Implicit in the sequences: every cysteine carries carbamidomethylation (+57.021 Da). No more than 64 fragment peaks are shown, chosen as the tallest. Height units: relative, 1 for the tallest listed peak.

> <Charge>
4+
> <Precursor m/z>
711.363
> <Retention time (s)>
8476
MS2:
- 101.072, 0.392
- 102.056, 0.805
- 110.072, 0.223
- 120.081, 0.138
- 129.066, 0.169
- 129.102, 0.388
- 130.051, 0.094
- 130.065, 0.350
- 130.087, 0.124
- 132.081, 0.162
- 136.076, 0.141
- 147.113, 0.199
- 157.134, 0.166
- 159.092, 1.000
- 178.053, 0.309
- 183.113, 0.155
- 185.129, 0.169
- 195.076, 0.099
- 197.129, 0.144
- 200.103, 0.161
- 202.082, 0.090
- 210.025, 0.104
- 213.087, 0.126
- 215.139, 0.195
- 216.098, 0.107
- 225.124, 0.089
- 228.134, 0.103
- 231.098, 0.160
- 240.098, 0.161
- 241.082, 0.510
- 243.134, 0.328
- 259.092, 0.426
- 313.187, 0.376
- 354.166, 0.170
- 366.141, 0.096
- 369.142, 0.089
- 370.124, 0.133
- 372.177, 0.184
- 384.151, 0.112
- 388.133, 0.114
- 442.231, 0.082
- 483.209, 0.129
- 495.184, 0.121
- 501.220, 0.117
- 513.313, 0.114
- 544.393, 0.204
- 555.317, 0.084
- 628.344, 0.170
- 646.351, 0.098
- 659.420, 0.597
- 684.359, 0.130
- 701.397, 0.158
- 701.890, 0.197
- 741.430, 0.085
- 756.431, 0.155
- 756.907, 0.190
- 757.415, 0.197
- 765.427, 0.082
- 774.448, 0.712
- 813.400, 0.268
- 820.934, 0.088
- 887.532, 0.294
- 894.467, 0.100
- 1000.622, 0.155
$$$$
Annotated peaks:
mz,ion
101.072,Imm-Q
102.056,Imm-E
129.102,y(1)-H2O
130.087,y(1)-NH3
147.113,y(1)
157.134,a(2)
185.129,b(2)
313.187,b(3)
354.166,internal LEE-H2O
370.124,internal EEE-H2O
372.177,internal LEE
388.133,internal EEE
442.231,internal AQLE
501.220,internal LEEE
513.313,internal DRLK
544.393,y(4)
555.317,b(5)
659.420,y(5)
684.359,b(6)
701.397,y(12) 2+
756.431,y(6)-H2O
756.907,y(13)-NH3 2+
757.415,y(6)-NH3
765.427,y(13) 2+
774.448,y(6)
813.400,b(7)
820.934,y(14)-H2O 2+
887.532,y(7)
894.467,y(15) 2+
1000.622,y(8)
Matches:
1) IAQLEEELEEEQGNTELIN(deam)DRLKK - confident, 99%
Elemental formula: C120H200N32O47
Backbone bonds with an ion: 14 of 23
From protein: Myosin-9 (MYH9, P35579)
Protein's organism: Homo sapiens
Observed mass: 2841.423 Da
Stretches of unproven order: I1-A2, L4-E5, L8-E9, G13-E16, R21-K23

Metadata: Material from Homo sapiens was analysed. The peptides result from digestion with trypsin. Fragmentation method: HCD.